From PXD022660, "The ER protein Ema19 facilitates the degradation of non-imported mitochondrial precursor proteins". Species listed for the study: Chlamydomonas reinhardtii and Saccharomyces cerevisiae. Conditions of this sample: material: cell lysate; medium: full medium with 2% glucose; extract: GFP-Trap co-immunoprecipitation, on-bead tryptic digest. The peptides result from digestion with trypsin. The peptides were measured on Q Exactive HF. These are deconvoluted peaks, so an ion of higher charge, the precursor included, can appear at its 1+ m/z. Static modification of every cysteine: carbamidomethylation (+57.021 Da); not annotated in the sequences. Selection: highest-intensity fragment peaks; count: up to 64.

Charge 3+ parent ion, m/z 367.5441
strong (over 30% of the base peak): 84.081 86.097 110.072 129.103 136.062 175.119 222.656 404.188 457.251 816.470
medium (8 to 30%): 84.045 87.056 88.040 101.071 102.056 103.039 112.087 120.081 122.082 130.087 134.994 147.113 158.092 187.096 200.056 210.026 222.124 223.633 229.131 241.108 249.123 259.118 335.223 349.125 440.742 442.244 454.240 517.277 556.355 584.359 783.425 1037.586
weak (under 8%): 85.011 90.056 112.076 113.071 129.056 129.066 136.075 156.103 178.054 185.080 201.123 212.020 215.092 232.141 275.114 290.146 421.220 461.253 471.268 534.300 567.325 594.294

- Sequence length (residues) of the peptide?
  9 residues in total.

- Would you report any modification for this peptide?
  No, there is none to report.

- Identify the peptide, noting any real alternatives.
  KRGEILNDR
Estimated confidence: confident
Also possible: none

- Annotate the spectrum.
  175.119 (y1), 290.146 (y2), 404.188 (y3), 517.277 (y4), 471.268 (b4), 584.359 (b5), 158.092 (y1-NH3), 454.240 (b4-NH3), 567.325 (b5-NH3), 556.355 (a5), 84.045 (imm(E-H2O)), 84.081 (imm(K-NH3)), 86.097 (imm(L/I)), 87.056 (imm(N)), 88.040 (imm(D)), 102.056 (imm(E)), 112.087 (imm(R-NH3))

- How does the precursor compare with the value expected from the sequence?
  Taking 367.5439 as the calculated m/z, the error equals +0.6 ppm.

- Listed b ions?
  b4 and b5.

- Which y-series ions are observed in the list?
  y1, y2, y3 and y4.